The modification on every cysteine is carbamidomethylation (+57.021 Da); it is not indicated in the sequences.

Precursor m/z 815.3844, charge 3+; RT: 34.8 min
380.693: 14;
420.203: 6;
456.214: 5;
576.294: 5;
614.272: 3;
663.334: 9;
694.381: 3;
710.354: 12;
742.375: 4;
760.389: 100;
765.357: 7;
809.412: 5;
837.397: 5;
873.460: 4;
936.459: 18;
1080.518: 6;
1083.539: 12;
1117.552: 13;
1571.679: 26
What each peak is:
ion	m/z
y4	420.20
y6 +GV	576.29
y7 +S	663.33
y8 +P	760.39
y8++	380.69
y9 +I	873.46
y11 +DE	1117.55
b8	837.40
b9 +V	936.46
b10 +F	1083.54
b14	1571.68
y8-H2O	742.38
Rank 1: NAGFPHNVVFDEDEIPSGVDASK
Confidence: high, 90%
Other candidates: none found
Calculated mass: 2443.1292 Da; Share of listed intensity explained: 84%; Precursor neutral mass: 2443.131 Da; Stretches of unproven order: N1-V8, D11-E12, D13-E14, G18-V19, D20-K23

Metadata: The sample derives from Arabidopsis thaliana. Sample details: strain: Col-0; time: 2.5 weeks growth; medium: soil, 16 hour photoperiod. The enzyme used for digestion was trypsin. The data come from Q Exactive.